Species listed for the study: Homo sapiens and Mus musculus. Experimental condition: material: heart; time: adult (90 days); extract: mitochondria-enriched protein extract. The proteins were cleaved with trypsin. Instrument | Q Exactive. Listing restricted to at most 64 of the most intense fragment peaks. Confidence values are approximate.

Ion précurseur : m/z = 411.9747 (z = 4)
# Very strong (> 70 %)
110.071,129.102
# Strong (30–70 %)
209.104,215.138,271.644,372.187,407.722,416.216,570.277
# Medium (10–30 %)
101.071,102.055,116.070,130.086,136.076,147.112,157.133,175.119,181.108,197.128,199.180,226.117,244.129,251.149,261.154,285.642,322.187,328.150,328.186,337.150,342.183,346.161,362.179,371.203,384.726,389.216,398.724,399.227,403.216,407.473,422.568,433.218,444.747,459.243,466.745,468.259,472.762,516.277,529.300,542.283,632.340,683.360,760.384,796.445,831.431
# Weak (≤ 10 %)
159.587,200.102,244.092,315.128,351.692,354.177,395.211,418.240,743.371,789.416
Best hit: ELHAHLLAQDKQNK
Reliability: high, 99%
Modified residues: none
Calculated monoisotopic mass: 1643.8744 Da
Share of listed intensity explained: 74%
Backbone bonds with an ion: 11 of 13
Measured neutral mass: 1643.870 Da
Identified fragments: 101.071 Q immonium, 102.055 a1, 110.071 H immonium, 129.102 y1-H2O, 130.086 y1-NH3, 147.112 y1, 181.108 internal-HA-CO, 200.102 internal-AQ, 209.104 internal-HA, 215.138 a2, 226.117 b4(2+), 244.092 internal-QD, 244.129 y2-NH3, 251.149 internal-LH, 261.154 y2, 285.642 b5-H2O(2+), 315.128 internal-AQD, 322.187 internal-LHA, 342.183 b6-H2O(2+), 346.161 internal-HAH, 362.179 b3-H2O, 371.203 y3-H2O, 372.187 y3-NH3, 389.216 y3, 398.724 b7-H2O(2+), 407.473 precursor-H2O(4+), 407.722 precursor-NH3(4+), 416.216 y7(2+), 422.568 y11(3+), 433.218 b4-H2O, 459.243 internal-LHAH, 468.259 y12(3+), 472.762 y8(2+), 529.300 y9(2+), 570.277 b5-H2O, 632.340 y5, 683.360 b6-H2O, 743.371 y6-NH3, 760.384 y6, 796.445 b7-H2O, 831.431 y7